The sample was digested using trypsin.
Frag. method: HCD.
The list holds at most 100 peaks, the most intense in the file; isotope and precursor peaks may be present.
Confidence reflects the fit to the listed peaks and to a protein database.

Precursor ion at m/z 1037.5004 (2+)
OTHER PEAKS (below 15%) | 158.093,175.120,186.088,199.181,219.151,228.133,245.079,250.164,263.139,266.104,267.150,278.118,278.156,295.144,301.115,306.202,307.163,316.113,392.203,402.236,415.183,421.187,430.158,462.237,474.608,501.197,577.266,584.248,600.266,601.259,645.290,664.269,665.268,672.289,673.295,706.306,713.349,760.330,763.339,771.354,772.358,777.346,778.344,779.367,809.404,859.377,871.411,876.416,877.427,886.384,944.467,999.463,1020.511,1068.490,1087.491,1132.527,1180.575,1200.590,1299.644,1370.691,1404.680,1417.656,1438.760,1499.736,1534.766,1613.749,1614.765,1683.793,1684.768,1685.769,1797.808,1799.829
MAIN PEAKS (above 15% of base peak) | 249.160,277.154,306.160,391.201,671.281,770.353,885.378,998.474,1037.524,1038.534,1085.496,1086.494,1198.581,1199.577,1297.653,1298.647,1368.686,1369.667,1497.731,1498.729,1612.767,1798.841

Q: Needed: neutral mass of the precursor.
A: That works out to 2072.986 Da: (m/z − 1.00728) × 2.

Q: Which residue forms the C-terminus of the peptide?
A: It is arginine (R).

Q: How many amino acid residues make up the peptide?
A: Its length is 18 residues.

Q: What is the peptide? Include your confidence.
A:
1. YINADEAVLSLDVSYDMR | almost certain, 99%

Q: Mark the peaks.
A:
158.093	y1-NH3
175.120	y1
186.088	internal-NA
228.133	internal-IN
245.079	internal-DE
249.160	a2
250.164	a2 iso1
277.154	b2
278.156	b2 iso1
301.115	internal-NAD
306.160	y2
307.163	y2 iso1
316.113	internal-ADE
391.201	b3
392.203	b3 iso1
415.183	internal-DEAV
421.187	y3
430.158	internal-NADE
462.237	b4
577.266	b5
584.248	y4
671.281	y5
672.289	y5 iso1
673.295	y5 iso2
706.306	b6
770.353	y6
771.354	y6 iso1
772.358	y6 iso2
777.346	b7
778.344	b7 iso1
859.377	b8-NH3
876.416	b8
885.378	y7
886.384	y7 iso1
998.474	y8
1085.496	y9
1086.494	y9 iso1
1087.491	y9 iso2
1180.575	y10-H2O
1198.581	y10
1199.577	y10 iso1
1200.590	y10 iso2
1297.653	y11
1298.647	y11 iso1
1299.644	y11 iso2
1368.686	y12
1497.731	y13
1498.729	y13 iso1
1499.736	y13 iso2
1612.767	y14
1683.793	y15

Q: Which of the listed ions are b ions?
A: b2, b3, b4, b5, b6, b7 and b8.